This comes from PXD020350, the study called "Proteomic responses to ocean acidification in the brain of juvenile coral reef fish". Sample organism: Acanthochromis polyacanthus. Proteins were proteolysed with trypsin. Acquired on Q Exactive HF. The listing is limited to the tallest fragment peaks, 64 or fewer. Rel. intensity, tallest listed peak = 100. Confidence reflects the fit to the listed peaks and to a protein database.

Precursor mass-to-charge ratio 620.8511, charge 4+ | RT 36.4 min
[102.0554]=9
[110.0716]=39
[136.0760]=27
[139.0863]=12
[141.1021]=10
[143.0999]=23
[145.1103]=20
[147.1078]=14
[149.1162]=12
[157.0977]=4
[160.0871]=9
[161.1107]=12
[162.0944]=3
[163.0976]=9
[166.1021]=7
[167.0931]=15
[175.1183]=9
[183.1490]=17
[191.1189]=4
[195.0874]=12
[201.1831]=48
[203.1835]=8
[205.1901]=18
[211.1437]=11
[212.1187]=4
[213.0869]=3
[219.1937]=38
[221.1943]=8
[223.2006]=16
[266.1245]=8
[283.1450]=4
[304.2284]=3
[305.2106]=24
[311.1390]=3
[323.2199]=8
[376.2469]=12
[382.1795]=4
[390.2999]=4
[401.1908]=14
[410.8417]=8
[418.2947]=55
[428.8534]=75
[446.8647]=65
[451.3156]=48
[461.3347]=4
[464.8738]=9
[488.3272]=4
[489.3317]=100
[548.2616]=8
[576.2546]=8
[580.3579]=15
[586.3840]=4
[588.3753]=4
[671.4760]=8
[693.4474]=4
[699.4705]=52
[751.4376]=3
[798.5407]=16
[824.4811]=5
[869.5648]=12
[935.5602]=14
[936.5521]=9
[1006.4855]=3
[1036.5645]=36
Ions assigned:
mz,ion
451.32,y1 +K(itraq8)
580.36,y2 +E
693.45,y3 +L
824.48,y4 +M
1036.56,y6 +PD
418.29,b1 +(itraq8)-L
489.33,b2 +A
586.38,b3 +P
699.47,b4 +I
798.54,b5 +V
869.56,b6 +A
390.30,a1
461.33,a2
671.48,a4
266.12,internal-AGH
102.06,imm(E)
110.07,imm(H)
136.08,imm(Y)
305.21,whole tag
Candidates, best first:
1) (itraq8)-LAPIVAFYAGHPDMLEK(itraq8) (prob. 0.99)
Modifications: an iTRAQ 8-plex tag on the N-terminus and an iTRAQ 8-plex tag on K17
Elemental formula: C102[13C]14H182N26[15N]2O29S
Theoretical neutral mass: 2479.3759 Da
Explained intensity: 44%
Order taken from the database: F7-H11, P12-D13